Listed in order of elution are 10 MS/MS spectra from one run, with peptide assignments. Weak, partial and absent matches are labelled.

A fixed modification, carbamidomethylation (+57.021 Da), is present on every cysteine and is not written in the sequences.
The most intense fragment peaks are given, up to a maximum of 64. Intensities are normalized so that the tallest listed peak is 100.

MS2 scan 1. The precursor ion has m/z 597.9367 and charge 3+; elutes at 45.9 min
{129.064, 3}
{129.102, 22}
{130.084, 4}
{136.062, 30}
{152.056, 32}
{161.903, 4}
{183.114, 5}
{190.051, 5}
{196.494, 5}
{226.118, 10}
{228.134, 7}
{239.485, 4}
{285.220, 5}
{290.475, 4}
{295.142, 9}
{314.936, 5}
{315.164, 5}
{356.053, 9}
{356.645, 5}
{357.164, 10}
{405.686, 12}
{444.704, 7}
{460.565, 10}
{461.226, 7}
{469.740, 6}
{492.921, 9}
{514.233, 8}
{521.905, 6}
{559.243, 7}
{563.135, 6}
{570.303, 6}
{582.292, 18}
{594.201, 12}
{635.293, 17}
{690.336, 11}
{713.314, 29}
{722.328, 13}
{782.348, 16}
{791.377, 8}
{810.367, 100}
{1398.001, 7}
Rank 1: INSFS[Phospho]PQKPPGHCSR
Match confidence: 98%
Molecular formula: C73H115N24O25PS | Source protein: Fanconi anemia group J protein (BRIP1, Q9BX63) | Position in protein: 202-216 | Taxon: Homo sapiens
Annotated peaks:
ion	m/z
internal PQ	226.118
b2	228.134
b3	315.164
y6(2+)	357.164
y7(2+)	405.686
y8-NH3(2+)	461.226
y8(2+)	469.740
y4	559.243
y10(2+)	582.292
y12-H3PO4(2+)	690.336
y6	713.314
y7	810.367

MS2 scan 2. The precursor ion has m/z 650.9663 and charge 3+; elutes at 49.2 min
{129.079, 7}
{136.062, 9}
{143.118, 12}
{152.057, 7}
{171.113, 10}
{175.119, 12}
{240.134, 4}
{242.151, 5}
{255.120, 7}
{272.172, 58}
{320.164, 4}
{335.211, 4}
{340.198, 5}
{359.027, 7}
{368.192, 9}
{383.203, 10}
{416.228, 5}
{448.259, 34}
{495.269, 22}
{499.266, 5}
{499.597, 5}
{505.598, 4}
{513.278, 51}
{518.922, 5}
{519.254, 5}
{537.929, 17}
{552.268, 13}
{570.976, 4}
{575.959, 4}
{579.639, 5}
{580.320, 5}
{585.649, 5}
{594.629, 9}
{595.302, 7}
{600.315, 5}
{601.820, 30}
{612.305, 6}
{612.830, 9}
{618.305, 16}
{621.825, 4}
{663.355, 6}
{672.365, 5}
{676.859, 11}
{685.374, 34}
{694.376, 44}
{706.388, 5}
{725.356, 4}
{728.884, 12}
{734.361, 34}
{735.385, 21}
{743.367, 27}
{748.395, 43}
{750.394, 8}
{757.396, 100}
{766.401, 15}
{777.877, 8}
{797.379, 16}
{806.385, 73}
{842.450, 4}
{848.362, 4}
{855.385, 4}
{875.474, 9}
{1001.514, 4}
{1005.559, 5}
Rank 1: AGLGS[Phospho]PERPPKT[Phospho]SPGSPR
Match confidence: 75%
Other contenders: AGLGS[Phospho]PERPPKTS[Phospho]PGSPR, probability 25%
Source protein: Coiled-coil domain-containing protein 86 (CCDC86, Q9H6F5) | Position in protein: 54-71 | Taxon: Homo sapiens
Annotated peaks (top candidate):
ion	m/z
internal GL-CO	143.118
internal GL	171.113
y1	175.119
b3	242.151
y2	272.172
b5-H3PO4	368.192
internal PER	383.203
y4	416.228
y5-H2O	495.269
y5	513.278
y10(2+)	552.268
y6	600.315
precursor-H3PO4(3+)	618.305
y13-H3PO4(2+)	694.376
y13-H2O(2+)	734.361
y13(2+)	743.367
b8-H3PO4	750.394
y14-H3PO4(2+)	777.877
y15-H3PO4(2+)	806.385
b8	848.362
y15(2+)	855.385
y10-H3PO4	1005.559

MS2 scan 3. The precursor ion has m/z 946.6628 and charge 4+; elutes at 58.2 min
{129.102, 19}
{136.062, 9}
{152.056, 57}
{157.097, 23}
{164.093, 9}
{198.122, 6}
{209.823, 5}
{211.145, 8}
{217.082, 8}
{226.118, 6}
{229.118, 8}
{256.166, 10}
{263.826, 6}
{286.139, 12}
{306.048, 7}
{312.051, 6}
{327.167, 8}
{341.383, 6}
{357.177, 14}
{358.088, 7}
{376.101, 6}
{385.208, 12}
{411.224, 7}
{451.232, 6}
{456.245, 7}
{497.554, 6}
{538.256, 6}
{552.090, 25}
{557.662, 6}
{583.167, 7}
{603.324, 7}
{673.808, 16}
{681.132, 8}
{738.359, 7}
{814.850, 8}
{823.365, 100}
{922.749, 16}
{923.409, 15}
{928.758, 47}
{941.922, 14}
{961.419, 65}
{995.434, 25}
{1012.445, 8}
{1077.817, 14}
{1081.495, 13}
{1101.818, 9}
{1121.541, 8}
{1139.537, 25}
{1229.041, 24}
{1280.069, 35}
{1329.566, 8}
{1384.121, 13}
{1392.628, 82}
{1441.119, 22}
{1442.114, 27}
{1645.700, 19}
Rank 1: VGVEASEETPQTSSSSARPGT[Phospho]PSDHQSQEASQFER
Match confidence: 55%
Other contenders: VGVEASEETPQTS[Phospho]SSSARPGTPSDHQSQEASQFER, probability 10%; VGVEASEETPQTSS[Phospho]SSARPGTPSDHQSQEASQFER, probability 10%; VGVEASEETPQTSSS[Phospho]SARPGTPSDHQSQEASQFER, probability 5%
Annotated peaks (top candidate):
ion	m/z
a2	129.102
b2	157.097
internal SE	217.082
y3(2+)	226.118
internal VE	229.118
b3	256.166
internal GVE	286.139
internal TPQ	327.167
internal GVEA	357.177
b4	385.208
y3	451.232
b5	456.245
y11(2+)	673.808
y14-NH3(2+)	814.850
y14(2+)	823.365
y17-H3PO4(2+)	941.922
y26(3+)	961.419
y9	1081.495
y24-H3PO4(2+)	1280.069
y11-NH3	1329.566
y26-H3PO4(2+)	1392.628
y14	1645.700

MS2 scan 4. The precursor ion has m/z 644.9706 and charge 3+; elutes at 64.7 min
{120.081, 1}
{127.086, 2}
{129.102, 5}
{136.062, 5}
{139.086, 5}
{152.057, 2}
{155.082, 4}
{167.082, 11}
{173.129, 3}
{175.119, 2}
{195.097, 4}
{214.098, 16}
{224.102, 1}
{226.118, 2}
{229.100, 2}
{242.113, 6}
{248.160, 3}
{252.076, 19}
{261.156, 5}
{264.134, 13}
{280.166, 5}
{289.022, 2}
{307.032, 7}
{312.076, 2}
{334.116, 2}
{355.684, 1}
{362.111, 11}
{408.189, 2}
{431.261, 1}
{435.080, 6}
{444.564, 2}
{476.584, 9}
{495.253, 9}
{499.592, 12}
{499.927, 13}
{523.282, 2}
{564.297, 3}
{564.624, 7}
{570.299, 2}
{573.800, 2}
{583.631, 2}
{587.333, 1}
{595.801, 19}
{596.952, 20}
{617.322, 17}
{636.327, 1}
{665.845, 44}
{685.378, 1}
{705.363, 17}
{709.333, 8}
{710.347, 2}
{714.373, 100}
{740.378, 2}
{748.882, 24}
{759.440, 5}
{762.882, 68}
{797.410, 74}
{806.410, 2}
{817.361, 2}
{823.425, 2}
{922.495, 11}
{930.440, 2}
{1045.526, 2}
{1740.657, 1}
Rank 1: SGPPS[Phospho]PPSTATSFGGPRPR
Match confidence: 90%
Molecular formula: C80H126N25O29P | Source protein: Helicase SRCAP (SRCAP, Q6ZRS2) | Position in protein: 1855-1873 | Taxon: Homo sapiens
Annotated peaks:
ion	m/z
imm. F	120.081
internal GP-CO	127.086
internal GP	155.082
y1	175.119
b3-H2O	224.102
b3	242.113
internal PPS[Phospho]	362.111
b5-H3PO4	408.189
y10(2+)	523.282
y11(2+)	573.800
y17(3+)	596.952
y12(2+)	617.322
y13(2+)	665.845
y14-H2O(2+)	705.363
y14(2+)	714.373
y15-H3PO4(2+)	748.882
y16-H3PO4(2+)	797.410

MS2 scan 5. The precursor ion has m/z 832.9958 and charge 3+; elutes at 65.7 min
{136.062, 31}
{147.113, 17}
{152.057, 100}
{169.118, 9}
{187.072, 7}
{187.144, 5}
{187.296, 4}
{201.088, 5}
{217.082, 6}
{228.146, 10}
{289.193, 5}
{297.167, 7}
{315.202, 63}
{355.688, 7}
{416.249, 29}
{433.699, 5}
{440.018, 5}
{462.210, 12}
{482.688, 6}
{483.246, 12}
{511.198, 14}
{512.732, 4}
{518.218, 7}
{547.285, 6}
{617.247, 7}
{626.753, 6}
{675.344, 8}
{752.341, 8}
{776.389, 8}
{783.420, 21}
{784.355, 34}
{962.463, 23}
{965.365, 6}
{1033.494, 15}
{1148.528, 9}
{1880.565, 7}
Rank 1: RAS[Phospho]WAS[Phospho]ENGETDAEGTQMTPAK
Match confidence: 98%
Molecular formula: C95H151N29O44P2S | Source protein: General transcription factor 3C polypeptide 1 (GTF3C1, Q12789) | Position in protein: 1863-1884 | Taxon: Homo sapiens
Annotated peaks:
ion	m/z
y1	147.113
internal GE	187.072
internal AE	201.088
internal TD	217.082
b2	228.146
b3-H3PO4	297.167
y3	315.202
y4	416.249
b8-H3PO4(2+)	482.688
b4-H3PO4	483.246
b9-H3PO4(2+)	511.198
y5	547.285
y6	675.344
y7	776.389
y9	962.463
y10	1033.494
y11	1148.528

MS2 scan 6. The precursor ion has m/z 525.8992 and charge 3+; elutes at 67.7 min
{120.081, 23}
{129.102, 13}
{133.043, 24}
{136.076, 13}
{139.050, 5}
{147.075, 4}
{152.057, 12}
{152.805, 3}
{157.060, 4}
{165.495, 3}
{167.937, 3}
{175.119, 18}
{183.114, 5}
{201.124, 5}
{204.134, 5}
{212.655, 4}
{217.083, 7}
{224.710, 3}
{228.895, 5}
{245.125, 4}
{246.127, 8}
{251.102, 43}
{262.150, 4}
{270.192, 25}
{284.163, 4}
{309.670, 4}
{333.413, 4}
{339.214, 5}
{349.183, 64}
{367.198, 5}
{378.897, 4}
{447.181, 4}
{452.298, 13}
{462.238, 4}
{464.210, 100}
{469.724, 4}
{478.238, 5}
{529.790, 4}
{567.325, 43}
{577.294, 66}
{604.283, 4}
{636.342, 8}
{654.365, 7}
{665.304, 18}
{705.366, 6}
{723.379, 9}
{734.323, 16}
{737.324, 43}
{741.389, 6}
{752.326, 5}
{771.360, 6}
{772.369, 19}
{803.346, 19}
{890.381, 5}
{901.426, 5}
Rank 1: RLS[Phospho]LDSSCLDSSR
Match confidence: 99%
Molecular formula: C58H103N20O27PS | Source protein: Poly(A) polymerase gamma (PAPOLG, Q9BWT3) | Position in protein: 523-535 | Taxon: Homo sapiens
Annotated peaks:
ion	m/z
imm. C(cam)	133.043
y1	175.119
y2-NH3	245.125
y2	262.150
b2	270.192
b5-H3PO4(2+)	284.163
b3-H3PO4	339.214
y3	349.183
y4-NH3	447.181
b4-H3PO4	452.298
y4	464.210
b5-H3PO4	567.325
y5	577.294
b5	665.304
b6-H2O	734.323
y6	737.324
b7-H3PO4	741.389
b6	752.326
b8-H3PO4	901.426

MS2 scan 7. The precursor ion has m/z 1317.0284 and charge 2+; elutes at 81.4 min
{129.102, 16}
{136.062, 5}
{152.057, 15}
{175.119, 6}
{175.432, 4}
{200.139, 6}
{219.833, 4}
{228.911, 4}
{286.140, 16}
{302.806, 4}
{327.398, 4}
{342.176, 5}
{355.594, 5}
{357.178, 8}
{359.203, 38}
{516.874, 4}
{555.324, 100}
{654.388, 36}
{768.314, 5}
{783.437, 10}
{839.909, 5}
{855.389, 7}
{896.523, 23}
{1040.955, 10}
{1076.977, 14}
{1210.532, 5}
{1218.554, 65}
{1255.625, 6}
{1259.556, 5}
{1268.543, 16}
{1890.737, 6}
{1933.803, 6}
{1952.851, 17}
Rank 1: VADAKGDS[Phospho]ES[Phospho]EEDEDLEVPVPSR
Match confidence: 90%
Molecular formula: C101H163N27O51P2 | Source protein: cAMP-dependent protein kinase type II-alpha regulatory subunit (PRKAR2A, P13861) | Position in protein: 71-93 | Taxon: Homo sapiens
Annotated peaks:
ion	m/z
y1	175.119
internal AK	200.139
b3	286.140
y3-NH3	342.176
b4	357.178
y3	359.203
y5	555.324
y6	654.388
y7	783.437
b9-H3PO4	855.389
y8	896.523
y11	1255.625

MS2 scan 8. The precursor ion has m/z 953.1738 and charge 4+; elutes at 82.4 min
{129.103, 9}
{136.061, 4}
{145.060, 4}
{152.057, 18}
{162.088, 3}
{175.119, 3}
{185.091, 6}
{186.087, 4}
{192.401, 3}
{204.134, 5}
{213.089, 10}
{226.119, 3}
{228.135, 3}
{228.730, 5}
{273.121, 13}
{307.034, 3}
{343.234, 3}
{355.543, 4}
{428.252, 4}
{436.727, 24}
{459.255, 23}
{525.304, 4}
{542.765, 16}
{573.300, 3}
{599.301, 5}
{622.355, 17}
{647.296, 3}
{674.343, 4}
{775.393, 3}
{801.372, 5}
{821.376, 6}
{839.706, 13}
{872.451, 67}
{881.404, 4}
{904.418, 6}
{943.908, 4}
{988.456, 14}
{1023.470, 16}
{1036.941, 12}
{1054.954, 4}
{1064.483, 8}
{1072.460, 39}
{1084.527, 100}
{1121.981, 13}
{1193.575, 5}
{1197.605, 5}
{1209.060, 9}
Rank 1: KYTLENKEEGS[Phospho]LS[Phospho]DTEADAVSGQLPDPTTNPSAGK
Match confidence: 15%
Other contenders: KYT[Phospho]LENKEEGS[Phospho]LSDTEADAVSGQLPDPTTNPSAGK, probability 10%; KYT[Phospho]LENKEEGSLS[Phospho]DTEADAVSGQLPDPTTNPSAGK, probability 10%; KY[Phospho]TLENKEEGSLS[Phospho]DTEADAVSGQLPDPTTNPSAGK, probability 10%
Annotated peaks (top candidate):
ion	m/z
y1-H2O	129.103
internal SG	145.060
internal PS	185.091
internal GQ	186.087
y2	204.134
internal PD	213.089
internal SGQ	273.121
y9(2+)	436.727
y5	459.255
y11(2+)	542.765
y6	573.300
y12(2+)	599.301
y7	674.343
y8	775.393
y9	872.451
b16-H3PO4(2+)	943.908
b18-H3PO4(2+)	1036.941
b19-H3PO4(2+)	1072.460
y11	1084.527
b20-H3PO4(2+)	1121.981
y12	1197.605

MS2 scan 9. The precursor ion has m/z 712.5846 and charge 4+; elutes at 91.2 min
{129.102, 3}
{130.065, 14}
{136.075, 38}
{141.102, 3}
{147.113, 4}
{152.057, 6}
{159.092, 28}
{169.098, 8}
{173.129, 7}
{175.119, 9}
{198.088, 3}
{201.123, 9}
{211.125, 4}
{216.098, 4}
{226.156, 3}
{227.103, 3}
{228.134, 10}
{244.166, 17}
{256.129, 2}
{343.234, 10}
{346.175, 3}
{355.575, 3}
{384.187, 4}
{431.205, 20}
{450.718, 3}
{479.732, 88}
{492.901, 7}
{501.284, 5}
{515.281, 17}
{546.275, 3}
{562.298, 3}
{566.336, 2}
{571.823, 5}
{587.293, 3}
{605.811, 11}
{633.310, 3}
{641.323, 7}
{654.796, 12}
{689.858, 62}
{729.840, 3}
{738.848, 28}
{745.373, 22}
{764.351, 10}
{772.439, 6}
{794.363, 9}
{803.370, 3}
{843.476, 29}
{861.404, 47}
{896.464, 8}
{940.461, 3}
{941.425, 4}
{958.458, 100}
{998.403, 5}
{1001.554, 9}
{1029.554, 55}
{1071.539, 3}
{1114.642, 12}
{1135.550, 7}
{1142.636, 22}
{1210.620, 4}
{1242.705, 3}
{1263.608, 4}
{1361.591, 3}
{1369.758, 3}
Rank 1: LSYPPHSVS[Phospho]PTDINTSLPPMSSFHR
Match confidence: 70%
Other contenders: LSYPPHS[Phospho]VSPTDINTSLPPMSSFHR, probability 10%
Annotated peaks (top candidate):
ion	m/z
imm. Y	136.075
a2	173.129
y1	175.119
internal NT-H2O	198.088
b2	201.123
internal NT	216.098
internal IN	228.134
b3-H2O	346.175
y7(2+)	431.205
y8(2+)	479.732
y4	546.275
y5	633.310
y6	764.351
y7	861.404
y8-NH3	941.425
y8	958.458
y9	1071.539
b12-H3PO4	1263.608

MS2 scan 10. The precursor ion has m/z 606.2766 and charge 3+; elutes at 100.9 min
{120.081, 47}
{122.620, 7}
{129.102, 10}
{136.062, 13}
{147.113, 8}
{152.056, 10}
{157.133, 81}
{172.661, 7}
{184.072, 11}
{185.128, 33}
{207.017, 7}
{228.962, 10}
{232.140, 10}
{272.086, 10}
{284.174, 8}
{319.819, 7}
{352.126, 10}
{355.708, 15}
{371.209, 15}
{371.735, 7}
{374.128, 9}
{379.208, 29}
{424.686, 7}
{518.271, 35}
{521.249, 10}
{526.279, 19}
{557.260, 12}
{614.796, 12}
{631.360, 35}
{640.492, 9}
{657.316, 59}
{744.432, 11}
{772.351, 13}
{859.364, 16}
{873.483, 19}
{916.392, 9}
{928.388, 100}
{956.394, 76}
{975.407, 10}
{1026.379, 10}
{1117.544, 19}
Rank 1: S[Phospho]TGVFQDEELLFSHK
Match confidence: 75%
Other contenders: ST[Phospho]GVFQDEELLFSHK, probability 25%
Annotated peaks (top candidate):
ion	m/z
imm. F	120.081
y1-H2O	129.102
y1	147.113
y2	284.174
y3	371.209
y4	518.271
y10-NH3(2+)	614.796
y5	631.360
y6	744.432
y7	873.483
b9-H3PO4	975.407
y9	1117.544

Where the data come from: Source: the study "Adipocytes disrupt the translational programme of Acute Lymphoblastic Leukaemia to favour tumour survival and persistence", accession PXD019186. The sample was obtained from Homo sapiens. Sample conditions: strain: Nalm-6; material: leukaemia cells isolated from co-culture; health: acute lymphoblastic leukaemia; medium: RPMI 1640 with 10% FBS; extract: phosphopeptides (TiO2 enrichment). Proteolysis: trypsin. The data come from Q Exactive.